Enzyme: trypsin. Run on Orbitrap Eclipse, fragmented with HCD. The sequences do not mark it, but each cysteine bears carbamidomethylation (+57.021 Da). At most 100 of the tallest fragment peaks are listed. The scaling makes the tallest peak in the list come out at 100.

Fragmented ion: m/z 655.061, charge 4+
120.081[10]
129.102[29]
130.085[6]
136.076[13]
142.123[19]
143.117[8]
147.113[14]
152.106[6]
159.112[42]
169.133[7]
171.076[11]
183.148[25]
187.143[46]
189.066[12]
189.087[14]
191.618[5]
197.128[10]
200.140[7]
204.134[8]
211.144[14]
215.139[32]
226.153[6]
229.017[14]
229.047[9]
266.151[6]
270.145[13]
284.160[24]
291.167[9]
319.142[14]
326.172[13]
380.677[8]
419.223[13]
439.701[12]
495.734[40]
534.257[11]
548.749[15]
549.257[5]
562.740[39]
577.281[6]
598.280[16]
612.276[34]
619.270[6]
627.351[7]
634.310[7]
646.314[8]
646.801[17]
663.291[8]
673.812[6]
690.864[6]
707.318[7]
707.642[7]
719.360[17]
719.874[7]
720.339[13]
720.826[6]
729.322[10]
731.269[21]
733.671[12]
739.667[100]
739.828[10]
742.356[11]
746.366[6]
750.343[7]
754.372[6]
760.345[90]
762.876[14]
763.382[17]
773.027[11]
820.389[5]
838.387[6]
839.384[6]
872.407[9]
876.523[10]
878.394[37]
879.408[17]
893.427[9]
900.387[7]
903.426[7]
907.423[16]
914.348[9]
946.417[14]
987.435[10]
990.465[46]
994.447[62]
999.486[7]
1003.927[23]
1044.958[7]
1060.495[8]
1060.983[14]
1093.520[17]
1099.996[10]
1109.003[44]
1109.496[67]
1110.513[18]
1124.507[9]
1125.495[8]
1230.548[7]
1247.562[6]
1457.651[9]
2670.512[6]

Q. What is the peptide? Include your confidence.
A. ITSVPLDSEKSDDHVSFPEDQSGK, 99%

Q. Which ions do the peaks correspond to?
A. {"y1": 147.113, "y2": 204.134, "y3": 291.167, "y4": 419.223, "y5": 534.257, "y6": 663.291, "y7": 760.345, "y7 2+": 380.677, "y8": 907.423, "y9": 994.447, "y10": 1093.520, "y15 2+": 838.387, "y17 2+": 946.417, "y18 2+": 1003.927, "y19 3+": 707.318, "y20 2+": 1109.003, "y20 3+": 739.667, "b2": 215.139, "b14 2+": 762.876, "b20 2+": 1099.996, "b20 3+": 733.671, "y1-H2O": 129.102, "y1-NH3": 130.085, "b2-H2O": 197.128, "b3-H2O": 284.160, "a2": 187.143, "int(PLD)": 326.172, "imm F": 120.081, "b14 2+ 13C": 763.382, "y20 2+ 13C": 1109.496}

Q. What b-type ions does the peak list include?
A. b2, b14 and b20.

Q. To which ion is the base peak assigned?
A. m/z 739.667 is identified as y20 3+, representing the last 20 residues (PLDSEKSDDHVSFPEDQSGK), charge 3+.